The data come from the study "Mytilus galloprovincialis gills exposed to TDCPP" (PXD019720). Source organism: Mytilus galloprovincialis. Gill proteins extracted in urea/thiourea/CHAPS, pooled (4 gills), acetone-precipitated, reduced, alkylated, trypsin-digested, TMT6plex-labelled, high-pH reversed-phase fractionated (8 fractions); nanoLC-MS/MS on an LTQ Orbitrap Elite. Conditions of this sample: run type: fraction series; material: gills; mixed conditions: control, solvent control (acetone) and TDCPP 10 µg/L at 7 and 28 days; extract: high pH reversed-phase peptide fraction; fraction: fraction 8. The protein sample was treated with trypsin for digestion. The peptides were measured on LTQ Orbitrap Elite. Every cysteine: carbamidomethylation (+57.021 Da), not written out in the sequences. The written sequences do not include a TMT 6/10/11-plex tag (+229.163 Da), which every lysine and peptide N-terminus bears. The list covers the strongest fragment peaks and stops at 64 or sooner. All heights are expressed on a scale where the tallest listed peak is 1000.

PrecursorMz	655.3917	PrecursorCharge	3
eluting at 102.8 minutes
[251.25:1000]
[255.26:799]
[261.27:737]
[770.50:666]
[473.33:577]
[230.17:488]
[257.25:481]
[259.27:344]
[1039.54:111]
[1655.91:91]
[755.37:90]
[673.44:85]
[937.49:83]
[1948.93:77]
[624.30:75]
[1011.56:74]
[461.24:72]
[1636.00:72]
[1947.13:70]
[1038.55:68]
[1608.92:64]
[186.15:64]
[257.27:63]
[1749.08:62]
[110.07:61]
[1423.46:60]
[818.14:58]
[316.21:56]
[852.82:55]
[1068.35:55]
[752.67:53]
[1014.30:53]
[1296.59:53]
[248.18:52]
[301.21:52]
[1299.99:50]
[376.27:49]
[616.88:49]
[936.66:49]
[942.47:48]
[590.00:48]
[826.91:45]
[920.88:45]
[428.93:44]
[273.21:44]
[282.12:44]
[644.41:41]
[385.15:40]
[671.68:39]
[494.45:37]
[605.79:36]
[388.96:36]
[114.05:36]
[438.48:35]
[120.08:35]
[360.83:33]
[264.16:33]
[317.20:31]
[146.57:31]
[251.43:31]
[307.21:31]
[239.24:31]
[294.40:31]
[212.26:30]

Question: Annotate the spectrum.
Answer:
y1 376.27
y2 473.33
y4 673.44
y5 770.50
b1 301.21
b2 461.24
b3 624.30
a1 273.21
intact tag 230.17

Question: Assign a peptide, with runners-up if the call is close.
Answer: ACYNKVPSLPK (prob. 99%)

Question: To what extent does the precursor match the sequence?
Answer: Error in ppm: 0.0 (calculated m/z 655.3917).

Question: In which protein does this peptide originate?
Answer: Glutathione S-transferase sigma 2 (J7IEQ6), residues 184 to 194; the same sequence is also encoded elsewhere (other genes: 1).

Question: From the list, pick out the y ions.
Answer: y1, y2, y4 and y5.

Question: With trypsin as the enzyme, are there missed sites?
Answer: 1, on the C-terminal side of K5.